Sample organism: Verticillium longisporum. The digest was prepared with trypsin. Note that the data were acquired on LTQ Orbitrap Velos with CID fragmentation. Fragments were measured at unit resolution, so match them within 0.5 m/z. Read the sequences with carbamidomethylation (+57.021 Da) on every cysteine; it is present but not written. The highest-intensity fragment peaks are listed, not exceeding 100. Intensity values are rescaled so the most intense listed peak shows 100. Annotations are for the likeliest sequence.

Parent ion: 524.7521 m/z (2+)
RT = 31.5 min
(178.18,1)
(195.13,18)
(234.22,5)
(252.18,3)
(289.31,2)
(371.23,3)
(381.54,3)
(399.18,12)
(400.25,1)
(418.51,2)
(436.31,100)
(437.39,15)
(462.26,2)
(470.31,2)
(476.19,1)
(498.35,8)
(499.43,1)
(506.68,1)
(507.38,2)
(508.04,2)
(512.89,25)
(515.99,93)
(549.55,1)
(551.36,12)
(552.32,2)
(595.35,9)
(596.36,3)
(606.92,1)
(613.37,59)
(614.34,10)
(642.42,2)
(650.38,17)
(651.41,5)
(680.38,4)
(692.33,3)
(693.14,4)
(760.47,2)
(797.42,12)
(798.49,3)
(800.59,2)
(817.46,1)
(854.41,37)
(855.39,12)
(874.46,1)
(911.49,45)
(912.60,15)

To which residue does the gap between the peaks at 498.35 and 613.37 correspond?
A residue mass of 115.03, that of aspartate (D), matches the observed gap of 115.02.

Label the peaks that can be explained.
195.13: b(2); 234.22: b(3)-H2O; 252.18: b(3); 289.31: y(3); 371.23: a(4); 399.18: b(4); 400.25: b(4) 13C; 436.31: y(4); 437.39: y(4) 13C; 498.35: b(5); 499.43: b(5) 13C; 515.99: p-H2O(2+); 551.36: y(5); 552.32: y(5) 13C; 595.35: b(6)-H2O; 596.36: b(6)-H2O 13C; 613.37: b(6); 614.34: b(6) 13C; 650.38: y(6); 651.41: y(6) 13C; 760.47: b(7); 797.42: y(7); 798.49: y(7) 13C; 817.46: b(8); 854.41: y(8); 855.39: y(8) 13C; 874.46: b(9); 911.49: y(9); 912.60: y(9) 13C

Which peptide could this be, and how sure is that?
HGGFVDFGGR
Match confidence: very strong
Alternative assignments: none

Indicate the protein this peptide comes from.
Metal resistance protein YCF1 (BN1708_004429, A0A0G4M121), residues 351 to 360 (shared; other genes: 2).

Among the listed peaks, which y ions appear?
y3, y4, y5, y6, y7, y8 and y9.